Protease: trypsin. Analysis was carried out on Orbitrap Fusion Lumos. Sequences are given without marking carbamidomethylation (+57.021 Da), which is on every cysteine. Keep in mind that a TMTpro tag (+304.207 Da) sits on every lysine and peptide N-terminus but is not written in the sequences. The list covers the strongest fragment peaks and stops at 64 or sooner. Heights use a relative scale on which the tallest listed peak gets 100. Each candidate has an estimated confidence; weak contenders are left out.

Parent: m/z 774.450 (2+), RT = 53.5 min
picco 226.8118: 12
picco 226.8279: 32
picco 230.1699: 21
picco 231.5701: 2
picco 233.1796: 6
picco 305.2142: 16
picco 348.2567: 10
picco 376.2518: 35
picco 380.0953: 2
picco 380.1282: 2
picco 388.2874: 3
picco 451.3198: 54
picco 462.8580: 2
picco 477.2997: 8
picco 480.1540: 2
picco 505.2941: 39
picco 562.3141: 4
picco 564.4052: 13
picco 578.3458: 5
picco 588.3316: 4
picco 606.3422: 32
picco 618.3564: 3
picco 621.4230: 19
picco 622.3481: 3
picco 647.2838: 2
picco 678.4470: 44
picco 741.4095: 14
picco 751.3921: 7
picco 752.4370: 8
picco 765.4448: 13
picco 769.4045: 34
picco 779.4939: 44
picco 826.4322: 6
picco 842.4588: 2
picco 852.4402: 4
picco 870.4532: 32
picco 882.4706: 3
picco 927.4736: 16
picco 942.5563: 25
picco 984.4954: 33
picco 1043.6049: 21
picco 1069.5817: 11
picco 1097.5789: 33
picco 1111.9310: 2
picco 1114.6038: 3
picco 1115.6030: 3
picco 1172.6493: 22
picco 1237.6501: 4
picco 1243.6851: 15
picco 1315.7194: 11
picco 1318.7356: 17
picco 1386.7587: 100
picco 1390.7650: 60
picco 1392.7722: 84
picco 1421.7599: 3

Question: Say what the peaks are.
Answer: y1 (451.3198), y5 (779.4939), y4 (678.4470), b2 (505.2941), b1 (376.2518), b4 (769.4045), b8 (1097.5789), b7 (984.4954), b5 (870.4532), b3 (606.3422), y6 (942.5563), y8 (1172.6493), y7 (1043.6049), y3 (621.4230), whole tag (305.2142), b6 (927.4736), a4 (741.4095), precursor-18^2 (765.4448), y2 (564.4052), a8 (1069.5817), a1 (348.2567), a2 (477.2997), b4-18 (751.3921), a3 (578.3458), b5-18 (852.4402), b3-18 (588.3316), a5 (842.4588)

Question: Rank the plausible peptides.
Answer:
#1 AETYTGGLK - 99%

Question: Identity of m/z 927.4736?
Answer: It is b6 at m/z 927.4736: the first 6 residues (AETYTG), charge 1+.

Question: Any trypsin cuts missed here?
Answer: The peptide contains none.

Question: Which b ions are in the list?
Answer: b1, b2, b3, b4, b5, b6, b7 and b8.

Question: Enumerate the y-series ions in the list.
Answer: y1, y2, y3, y4, y5, y6, y7 and y8.